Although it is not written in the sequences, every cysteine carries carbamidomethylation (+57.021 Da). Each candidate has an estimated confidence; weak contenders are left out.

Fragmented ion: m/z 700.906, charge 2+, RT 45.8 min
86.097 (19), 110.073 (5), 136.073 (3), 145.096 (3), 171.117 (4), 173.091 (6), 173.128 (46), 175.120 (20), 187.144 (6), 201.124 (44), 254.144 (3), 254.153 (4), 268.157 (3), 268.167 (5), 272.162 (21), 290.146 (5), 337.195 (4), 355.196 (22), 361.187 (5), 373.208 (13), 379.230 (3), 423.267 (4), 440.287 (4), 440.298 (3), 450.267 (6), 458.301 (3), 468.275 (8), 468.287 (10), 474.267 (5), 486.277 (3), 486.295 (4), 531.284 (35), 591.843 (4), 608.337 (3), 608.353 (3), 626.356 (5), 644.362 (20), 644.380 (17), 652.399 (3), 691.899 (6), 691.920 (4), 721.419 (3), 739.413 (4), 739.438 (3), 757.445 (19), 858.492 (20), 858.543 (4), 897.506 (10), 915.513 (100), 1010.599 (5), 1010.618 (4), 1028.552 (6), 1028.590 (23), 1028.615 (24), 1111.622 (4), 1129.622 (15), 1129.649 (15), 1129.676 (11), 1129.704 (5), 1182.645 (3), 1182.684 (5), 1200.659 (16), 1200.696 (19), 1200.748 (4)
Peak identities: 86.10 [L/I immonium], 145.10 [int. AT-28], 173.09 [int. AT], 173.13 [a2], 175.12 [y1], 201.12 [b2], 254.15 [b3-18], 272.16 [b3], 290.15 [y2], 355.20 [b4-18], 361.19 [y3], 373.21 [b4], 379.23 [y7^2], 458.30 [a5], 468.29 [b5-18], 474.27 [y4], 486.30 [b5], 531.28 [y5], 591.84 [y12-18^2], 626.36 [b7-18], 644.36 [b7], 644.38 [y6], 691.90 [parent-18^2], 739.44 [b8-18], 757.45 [b8], 858.49 [y8], 897.51 [y9-18], 915.51 [y9], 1010.60 [y10-18], 1028.62 [y10], 1129.65 [y11], 1182.68 [y12-18], 1200.70 [y12]
Leading candidate: SLATLGTLLGLADR (prob. 99%)
PTMs: none
Molecular formula: C61H109N17O20
Share of listed intensity explained: 75%
Bonds covered: 12 of 13
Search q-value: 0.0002
Protein: 5-methyltetrahydropteroyltriglutamate--homocysteine methyltransferase (metE, A0ABN8VG45)
Species: Streptomyces globisporus
Measured neutral mass: 1399.797 Da
Residues the ladder does not order: S1-L2

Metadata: Material from Streptomyces globisporus was analysed. Streptomyces isolates from the rhizosphere of wild medicinal plants are screened for novel bioactive compounds, with shotgun proteomics used to support discovery and characterization. Isolates were grown in ISP-4 broth for three days and their intracellular proteins were profiled. Mycelium sonicated in ammonium bicarbonate, TCA/acetone precipitation, DTT reduction, iodoacetamide alkylation, trypsin/LysC digestion; microflow C18 LC (90 min gradient) on a TripleTOF 5600, positive ESI, data-dependent acquisition. Recorded for this sample: material: mycelium; setting: rhizosphere isolate of wild medicinal plants; medium: ISP-4 broth; time: 3 days growth; extract: intracellular proteins, tryptic digest. Peptides were generated by digestion with trypsin. MS instrument: TripleTOF 5600.